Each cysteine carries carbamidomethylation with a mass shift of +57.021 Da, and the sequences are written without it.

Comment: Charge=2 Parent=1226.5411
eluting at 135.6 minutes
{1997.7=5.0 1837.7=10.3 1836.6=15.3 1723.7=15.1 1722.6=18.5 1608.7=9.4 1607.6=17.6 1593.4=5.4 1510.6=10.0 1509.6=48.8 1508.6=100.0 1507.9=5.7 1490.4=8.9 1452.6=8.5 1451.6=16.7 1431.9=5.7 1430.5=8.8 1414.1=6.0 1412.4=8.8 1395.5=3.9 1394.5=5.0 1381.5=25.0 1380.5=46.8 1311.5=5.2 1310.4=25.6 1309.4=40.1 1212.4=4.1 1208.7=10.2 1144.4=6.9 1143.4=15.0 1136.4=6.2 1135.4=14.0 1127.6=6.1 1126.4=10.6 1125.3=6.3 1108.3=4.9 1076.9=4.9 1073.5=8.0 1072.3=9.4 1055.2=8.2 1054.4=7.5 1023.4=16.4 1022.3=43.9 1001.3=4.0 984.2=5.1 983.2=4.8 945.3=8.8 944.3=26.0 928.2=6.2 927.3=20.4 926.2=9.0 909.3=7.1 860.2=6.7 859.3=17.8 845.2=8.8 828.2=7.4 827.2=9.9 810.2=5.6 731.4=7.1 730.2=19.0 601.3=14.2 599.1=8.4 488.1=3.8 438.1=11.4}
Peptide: N[Deamidated]GEWQNDVGAASSIYEEYYQK 70%; or NGEWQ[Deamidated]NDVGAASSIYEEYYQK 10%
Assignments (top candidate):
* 438.1 = y3
* 488.1 = b4
* 599.1 = b5-NH3
* 601.3 = y4
* 730.2 = b6 or y5
* 827.2 = b7-H2O
* 845.2 = b7
* 859.3 = y6
* 860.2 = y6 13C
* 926.2 = b8-H2O
* 927.3 = b8-NH3
* 928.2 = b8-NH3 13C
* 944.3 = b8
* 945.3 = b8 13C
* 983.2 = b9-H2O
* 984.2 = b9-NH3
* 1001.3 = b9
* 1022.3 = y7
* 1023.4 = y7 13C
* 1054.4 = b10-H2O
* 1055.2 = b10-NH3
* 1072.3 = b10
* 1073.5 = b10 13C
* 1125.3 = b11-H2O
* 1126.4 = b11-NH3
* 1127.6 = b11-NH3 13C
* 1135.4 = y8
* 1136.4 = y8 13C
* 1143.4 = b11
* 1144.4 = b11 13C
* 1212.4 = b12-H2O
* 1309.4 = y10
* 1310.4 = y10 13C
* 1380.5 = y11
* 1381.5 = y11 13C
* 1412.4 = b14-H2O
* 1430.5 = b14
* 1451.6 = y12
* 1452.6 = y12 13C
* 1508.6 = y13
* 1509.6 = y13 13C
* 1593.4 = b15
* 1607.6 = y14
* 1608.7 = y14 13C
* 1722.6 = b16
* 1723.7 = b16 13C
* 1836.6 = y16
* 1837.7 = y16 13C
* 1997.7 = b18-NH3

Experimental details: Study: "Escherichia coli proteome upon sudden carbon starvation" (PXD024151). Organism of origin: Escherichia coli. Sample conditions: material: cells. Peptides were produced with trypsin as the protease. For these measurements the instrument was LTQ Orbitrap Elite and fragmentation was done by CID. Fragments were measured at unit resolution, so match them within 0.5 m/z.